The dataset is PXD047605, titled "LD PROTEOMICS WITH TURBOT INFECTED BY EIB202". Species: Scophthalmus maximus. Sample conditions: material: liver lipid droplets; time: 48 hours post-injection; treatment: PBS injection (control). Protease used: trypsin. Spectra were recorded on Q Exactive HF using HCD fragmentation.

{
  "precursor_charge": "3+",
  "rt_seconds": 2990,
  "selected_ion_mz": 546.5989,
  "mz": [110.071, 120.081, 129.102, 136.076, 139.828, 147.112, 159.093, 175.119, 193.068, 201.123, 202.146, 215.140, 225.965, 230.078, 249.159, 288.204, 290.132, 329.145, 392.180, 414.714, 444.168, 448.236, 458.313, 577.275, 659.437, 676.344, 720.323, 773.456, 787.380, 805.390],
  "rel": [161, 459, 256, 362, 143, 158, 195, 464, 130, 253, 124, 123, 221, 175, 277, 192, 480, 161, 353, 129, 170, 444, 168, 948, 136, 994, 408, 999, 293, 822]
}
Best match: LYDVNDLEVEC[Carbamidomethyl]LR - 0.99
Mods: carbamidomethylation on C11 | Precursor error: -1.1 ppm | Share of listed intensity explained: 58% | Precursor neutral mass: 1636.775 Da
Assignments: 136.076 [Imm-Y], 175.119 [y1], 230.078 [int(ND)], 249.159 [a2], 288.204 [y2], 329.145 [int(DVN)], 392.180 [b3], 448.236 [y3], 577.275 [y4], 676.344 [y5], 720.323 [b6], 787.380 [y6-H2O], 805.390 [y6]